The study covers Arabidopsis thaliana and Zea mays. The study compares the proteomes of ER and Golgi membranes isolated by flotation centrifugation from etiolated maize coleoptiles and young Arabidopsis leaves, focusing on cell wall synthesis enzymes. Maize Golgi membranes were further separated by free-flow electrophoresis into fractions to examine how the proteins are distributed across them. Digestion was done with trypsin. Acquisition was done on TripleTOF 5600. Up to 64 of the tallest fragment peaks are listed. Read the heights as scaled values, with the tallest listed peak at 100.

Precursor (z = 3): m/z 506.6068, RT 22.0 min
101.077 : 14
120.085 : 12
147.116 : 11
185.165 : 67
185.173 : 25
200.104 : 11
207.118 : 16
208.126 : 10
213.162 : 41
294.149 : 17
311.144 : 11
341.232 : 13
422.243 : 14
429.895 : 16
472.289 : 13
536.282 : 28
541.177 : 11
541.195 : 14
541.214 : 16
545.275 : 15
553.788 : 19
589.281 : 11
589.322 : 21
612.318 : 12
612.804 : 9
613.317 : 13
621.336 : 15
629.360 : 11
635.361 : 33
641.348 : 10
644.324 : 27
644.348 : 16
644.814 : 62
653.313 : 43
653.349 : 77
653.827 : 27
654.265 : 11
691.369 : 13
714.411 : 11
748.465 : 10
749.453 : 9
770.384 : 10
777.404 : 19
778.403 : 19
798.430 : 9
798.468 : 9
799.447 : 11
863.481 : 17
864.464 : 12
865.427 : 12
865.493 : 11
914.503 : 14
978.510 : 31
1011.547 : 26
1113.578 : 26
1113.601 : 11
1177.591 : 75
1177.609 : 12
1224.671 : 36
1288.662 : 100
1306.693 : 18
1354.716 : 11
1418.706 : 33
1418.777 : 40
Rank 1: VLQAQDDLVNKM(+15.99)K - very high, 99%
PTMs: oxidation on M12 | Molecular formula: C64H112N18O22S | Theoretical neutral mass: 1516.7919 Da | Bond coverage: 12 of 12 | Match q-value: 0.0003 | Residues the ladder does not order: none
Peaks accounted for: 1288.662 y11-NH3 | 1177.591 y10 | 185.165 a2 | 644.814 y11-NH3++ | 653.313 y11++ | 213.162 b2 | 1224.671 b11 | 635.361 y5 | 1418.706 y12 | 978.510 y8 | 536.282 y4 | 644.324 y11-H2O++ | 553.788 y9++ | 294.149 y2 | 863.481 y7 | 545.275 y9-NH3++ | 621.336 y11-CH4SO++ | 914.503 y8-CH4SO | 422.243 y3 | 472.289 y4-CH4SO | 341.232 b3 | 865.427 b8-H2O | 1354.716 b12-NH3 | 589.281 y10++ | 200.104 internal QA | 147.116 y1 | 1113.601 y10-CH4SO | 770.384 b7 | 748.465 y6